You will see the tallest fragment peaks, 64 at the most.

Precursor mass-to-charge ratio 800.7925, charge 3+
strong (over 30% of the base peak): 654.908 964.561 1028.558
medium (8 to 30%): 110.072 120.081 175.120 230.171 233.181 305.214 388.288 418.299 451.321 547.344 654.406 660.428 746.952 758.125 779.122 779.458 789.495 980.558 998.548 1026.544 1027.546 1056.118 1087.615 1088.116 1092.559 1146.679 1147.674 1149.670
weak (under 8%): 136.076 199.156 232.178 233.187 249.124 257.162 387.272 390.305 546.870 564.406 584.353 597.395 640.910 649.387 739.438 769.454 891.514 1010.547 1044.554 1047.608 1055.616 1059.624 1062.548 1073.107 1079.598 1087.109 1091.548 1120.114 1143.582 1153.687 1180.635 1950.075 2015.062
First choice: [+304.2071]-LEIK[+304.2071]TDPSIM[+15.9949]GGM[+15.9949]IVR (confidence 99%)
PTMs: a TMTpro tag on the N-terminus, a TMTpro tag on K4, oxidation on M10 and oxidation on M13; Formula: C92[13C]14H184N22[15N]4O31S2; Mass error: +6.0 ppm; Backbone bonds with an ion: 9 of 15; Source protein: ATP synthase peripheral stalk subunit OSCP, mitochondrial (Atp5po, Q9DB20); Observed mass: 2399.356 Da; Residues whose order the peaks leave open: P7-S8, I9-M13, I14-V15
Marked peaks: y1 = 175.120; y2-NH3 = 257.162; cleaved tag = 305.214; y3 = 387.272; a1 = 390.305; b1 = 418.299; b4++ = 546.870; b2 = 547.344; y6-CH4SO = 584.353; b5++ = 597.395; int. K[+304.2071]TD = 649.387; b6++ = 654.908; b3 = 660.428; b8++ = 746.952; p-CH4SO+++ = 779.458; b13-H2O++ = 998.548; y10-CH4SO = 1028.558; y10 = 1092.559; y11-CH4SO = 1143.582

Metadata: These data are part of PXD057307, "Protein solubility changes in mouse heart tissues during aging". The sample is from Mus musculus. Sample details: material: heart tissue; fraction: 31. For digestion, trypsin was used. The mass spectrometer used was Q Exactive HF, with HCD as the fragmentation method.